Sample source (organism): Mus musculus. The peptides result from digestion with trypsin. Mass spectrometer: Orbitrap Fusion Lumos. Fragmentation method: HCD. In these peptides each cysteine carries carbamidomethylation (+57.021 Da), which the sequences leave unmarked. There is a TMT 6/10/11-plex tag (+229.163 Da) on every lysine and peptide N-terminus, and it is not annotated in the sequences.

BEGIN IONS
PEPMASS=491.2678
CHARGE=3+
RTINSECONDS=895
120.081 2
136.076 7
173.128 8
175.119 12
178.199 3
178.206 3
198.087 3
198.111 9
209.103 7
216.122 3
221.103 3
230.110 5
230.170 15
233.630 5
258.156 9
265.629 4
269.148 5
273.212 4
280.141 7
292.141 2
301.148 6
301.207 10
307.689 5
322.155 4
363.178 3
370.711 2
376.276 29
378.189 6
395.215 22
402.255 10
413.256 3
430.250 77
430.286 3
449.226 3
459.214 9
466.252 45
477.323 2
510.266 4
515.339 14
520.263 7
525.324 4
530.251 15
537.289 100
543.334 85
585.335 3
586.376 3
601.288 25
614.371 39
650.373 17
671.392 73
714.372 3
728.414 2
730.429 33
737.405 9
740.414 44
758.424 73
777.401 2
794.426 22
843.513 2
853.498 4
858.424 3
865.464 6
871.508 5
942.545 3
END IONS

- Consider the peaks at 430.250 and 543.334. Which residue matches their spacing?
  The gap is 113.084, which matches leucine or isoleucine (L/I), residue mass 113.084.

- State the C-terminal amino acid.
  Residue: arginine (R).

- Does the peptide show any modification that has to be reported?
  Yes, the following: oxidation on M11.

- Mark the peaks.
    175.119 y_1+
  322.155 y_2+
  459.214 y_3+
  230.110 y_3++
  530.251 y_4+
  265.629 y_4++
  601.288 y_5+
  301.148 y_5++
  714.372 y_6+
  858.424 y_8+
  301.207 b_1+
  430.250 b_2+
  543.334 b_3+
  614.371 b_4+
  671.392 b_5+
  758.424 b_6+
  871.508 b_7+
  942.545 b_8+
  258.156 y_2-CH4SO+
  395.215 y_3-CH4SO+
  198.111 y_3-CH4SO++
  466.252 y_4-CH4SO+
  233.630 y_4-CH4SO++
  537.289 y_5-CH4SO+
  269.148 y_5-CH4SO++
  650.373 y_6-CH4SO+
  737.405 y_7-CH4SO+
  794.426 y_8-CH4SO+
  865.464 y_9-CH4SO+
  525.324 b_3-H2O+
  740.414 b_6-H2O+
  853.498 b_7-H2O+
  273.212 a_1+
  402.255 a_2+
  515.339 a_3+
  586.376 a_4+
  730.429 a_6+
  843.513 a_7+
  209.103 int. AH
  280.141 int. AAH
  230.170 intact tag

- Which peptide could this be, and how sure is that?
  AEIAGSIAAHM(ox)R (99%)

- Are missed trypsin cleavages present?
  Count: 0.

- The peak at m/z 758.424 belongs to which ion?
  The m/z 758.424 peak is b_6+, meaning the first 6 residues (AEIAGS), charge 1+.